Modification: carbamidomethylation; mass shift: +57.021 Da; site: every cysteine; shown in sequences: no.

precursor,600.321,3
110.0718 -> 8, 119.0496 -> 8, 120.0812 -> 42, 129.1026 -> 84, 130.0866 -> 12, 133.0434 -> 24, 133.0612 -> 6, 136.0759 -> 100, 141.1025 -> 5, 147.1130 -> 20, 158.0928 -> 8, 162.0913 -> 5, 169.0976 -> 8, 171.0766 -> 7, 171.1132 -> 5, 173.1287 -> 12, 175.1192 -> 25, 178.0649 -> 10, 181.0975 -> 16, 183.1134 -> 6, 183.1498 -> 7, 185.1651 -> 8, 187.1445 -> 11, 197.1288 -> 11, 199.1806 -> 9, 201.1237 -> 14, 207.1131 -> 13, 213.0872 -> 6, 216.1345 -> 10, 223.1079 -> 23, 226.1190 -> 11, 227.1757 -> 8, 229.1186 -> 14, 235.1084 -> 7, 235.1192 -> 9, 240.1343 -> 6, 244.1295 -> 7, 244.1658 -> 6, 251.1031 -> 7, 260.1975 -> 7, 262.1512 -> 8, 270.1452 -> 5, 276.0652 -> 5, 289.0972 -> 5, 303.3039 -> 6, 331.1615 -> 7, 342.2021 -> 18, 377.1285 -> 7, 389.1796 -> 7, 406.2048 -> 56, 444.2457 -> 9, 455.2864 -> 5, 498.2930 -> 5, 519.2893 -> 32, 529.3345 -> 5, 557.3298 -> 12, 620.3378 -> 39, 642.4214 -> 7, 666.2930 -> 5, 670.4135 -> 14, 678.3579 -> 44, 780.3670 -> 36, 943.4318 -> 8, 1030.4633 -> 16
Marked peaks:
ion	m/z
Imm-Y	136.0759
y4+	406.2048
y12++	678.3579
y6+	620.3378
y7+	780.3670
y5+	519.2893
y1+	175.1192
Imm-C(cam)	133.0434
int(SY-CO)	223.1079
int(DII)	342.2021
y9+	1030.4633
int(DI-CO)	201.1237
b6+	670.4135
int(DI)	229.1186
b5+	557.3298
b2+	216.1345
int(II-CO)	199.1806
b4+	444.2457
int(II)	227.1757
y8+	943.4318
y1-NH3+	158.0928
y2+	262.1512
int(SY)	251.1031
b3+	331.1615
int(KD)	244.1295
a6+	642.4214
y4-NH3+	389.1796
a5+	529.3345
int(LG)	171.1132
int(DIIL)	455.2864
Putative IDs: {"SKDIILVSYCTLGSSR": "99%"}
Modifications: only the fixed ones; Chemical formula: C77H131N21O26S; Theoretical neutral mass: 1797.9295 Da; Intensity explained: 60%; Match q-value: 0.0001; Protein match: 3-alpha-hydroxysteroid dehydrogenase type 1 (Akr1c14, Q91WT7); Neutral mass: 1797.941 Da; Order not fixed by the main ion series: S1-K2, G13-S14

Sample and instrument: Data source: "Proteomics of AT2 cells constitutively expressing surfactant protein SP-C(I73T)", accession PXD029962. This one is from Mus musculus. Experimental condition: strain: C57BL/6J; material: isolated lung alveolar type 2 cells; genotype: wild type (WT/CreERT). The digest was prepared with trypsin. Which instrument and fragmentation? Q Exactive HF and HCD.